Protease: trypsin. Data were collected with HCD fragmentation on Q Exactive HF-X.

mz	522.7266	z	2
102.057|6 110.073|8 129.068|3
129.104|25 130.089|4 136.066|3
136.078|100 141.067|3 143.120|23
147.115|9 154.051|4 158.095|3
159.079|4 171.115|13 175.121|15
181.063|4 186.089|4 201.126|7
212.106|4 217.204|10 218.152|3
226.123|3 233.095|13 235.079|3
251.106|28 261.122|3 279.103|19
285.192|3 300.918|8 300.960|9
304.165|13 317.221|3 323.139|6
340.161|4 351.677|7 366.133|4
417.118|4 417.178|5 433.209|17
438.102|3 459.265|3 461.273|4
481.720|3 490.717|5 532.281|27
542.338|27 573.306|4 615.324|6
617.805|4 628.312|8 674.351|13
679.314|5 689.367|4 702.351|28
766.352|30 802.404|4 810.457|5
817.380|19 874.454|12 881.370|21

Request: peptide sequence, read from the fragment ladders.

The uncharged mass of the precursor at m/z 522.7266 (2+) is 1043.439 Da.

In the y series, reading runs from the C-terminus and begins at water plus a proton (19.018):
y1 175.121: +156.103 = R
y2 304.165: +129.044 = E
y3 433.209: +129.044 = E
y4 532.281: +99.072 = V
y5 679.314: +147.033 = M(+15.99)
y6 766.352: +87.038 = S
y7 881.370: +115.018 = D
Final y -> MH+: 163.08 = Y

From a start of one proton (1.007), the b ions read from the N-terminal end:
b2 279.103: +278.096 = a gap that fits D + Y, or F + M, or M + M(+15.99) (order open)
b3 366.133: +87.030 = S

Assigned peptide YDSM[Oxidation]VEER, theoretical mass 1043.423 Da.

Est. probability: 99%
Fragment ions:
y1 175.121
y2 304.165
y3 433.209
y4 532.281
y5 679.314
y5^2+ 340.161
y6 766.352
y7 881.370
b2 279.103
b3 366.133
y1-17 158.095
y6-64 702.351
y7-64 817.380
a2 251.106
int. SM[Oxidation] 235.079
immonium E 102.057
immonium Y 136.078